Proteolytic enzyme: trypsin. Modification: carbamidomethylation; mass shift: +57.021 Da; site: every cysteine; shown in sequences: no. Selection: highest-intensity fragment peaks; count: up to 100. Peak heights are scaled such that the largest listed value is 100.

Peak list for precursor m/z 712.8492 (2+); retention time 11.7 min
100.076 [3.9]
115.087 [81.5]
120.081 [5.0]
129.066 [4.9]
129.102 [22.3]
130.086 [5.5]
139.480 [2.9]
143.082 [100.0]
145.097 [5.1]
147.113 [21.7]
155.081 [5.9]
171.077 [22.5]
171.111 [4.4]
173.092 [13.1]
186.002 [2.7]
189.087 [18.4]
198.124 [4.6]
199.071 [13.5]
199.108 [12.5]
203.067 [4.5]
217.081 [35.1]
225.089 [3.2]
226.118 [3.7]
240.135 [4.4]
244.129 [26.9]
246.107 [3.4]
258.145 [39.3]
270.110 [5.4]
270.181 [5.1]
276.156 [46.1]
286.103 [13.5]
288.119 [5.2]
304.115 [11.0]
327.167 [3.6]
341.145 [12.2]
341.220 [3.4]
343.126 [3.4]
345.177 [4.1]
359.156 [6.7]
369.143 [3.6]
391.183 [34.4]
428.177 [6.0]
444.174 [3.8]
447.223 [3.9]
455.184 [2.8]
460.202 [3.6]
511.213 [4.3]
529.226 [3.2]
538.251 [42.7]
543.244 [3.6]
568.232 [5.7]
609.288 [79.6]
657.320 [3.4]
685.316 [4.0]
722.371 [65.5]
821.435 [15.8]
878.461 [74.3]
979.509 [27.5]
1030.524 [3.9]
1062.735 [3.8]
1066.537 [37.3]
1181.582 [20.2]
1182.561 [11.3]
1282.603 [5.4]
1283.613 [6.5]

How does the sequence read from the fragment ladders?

From precursor m/z 712.8492 and charge 2+, the neutral mass comes to 1423.684 Da.

Start at 19.018 (water plus a proton) and follow the y series from the C-terminus:
y1 147.113: +128.095 = K
y2 276.156: +129.043 = E
y3 391.183: +115.027 = D
y4 538.251: +147.068 = F
y5 609.288: +71.037 = A
y6 722.371: +113.083 = L/I
y7 821.435: +99.064 = V
y8 878.461: +57.026 = G
y9 979.509: +101.048 = T
y10 1066.537: +87.028 = S
Subtracting the last y ion from MH+: 358.15 = unidentified residues

b series read N-terminus first; origin at a proton (1.007):
b2 143.082: +142.075 = perhaps A + A
b3 244.129: +101.047 = T
b4 359.156: +115.027 = D

Result: [gap 142.075]TDSTGVLAFDEK, incomplete where a mass is shown. Mass does not tell L from I, so L stands for either.

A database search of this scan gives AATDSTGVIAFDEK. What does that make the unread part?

AA weighs 142.074, for the gap of 142.075.
Whole peptide: calculated 1423.683 Da, measured 1423.684.

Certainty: confident, 99%
What each peak is:
- 147.113: y1
- 276.156: y2
- 391.183: y3
- 538.251: y4
- 609.288: y5
- 722.371: y6
- 821.435: y7
- 878.461: y8
- 979.509: y9
- 1066.537: y10
- 143.082: b2
- 244.129: b3
- 359.156: b4
- 129.102: y1-H2O
- 130.086: y1-NH3
- 258.145: y2-H2O
- 226.118: b3-H2O
- 341.145: b4-H2O
- 428.177: b5-H2O
- 529.226: b6-H2O
- 685.316: b8-H2O
- 115.087: a2
- 145.097: int AT-CO
- 155.081: int AT-H2O
- 171.077: int ST-H2O
- 173.092: int AT
- 189.087: int ST
- 199.071: int TD-H2O
- 203.067: int DS
- 217.081: int TD
- 246.107: int STG
- 270.110: int ATD-H2O
- 270.181: int GVI
- 286.103: int TDS-H2O
- 288.119: int ATD
- 304.115: int TDS
- 341.220: int GVIA
- 345.177: int STGV
- 447.223: int IAFD
- 120.081: imm(F)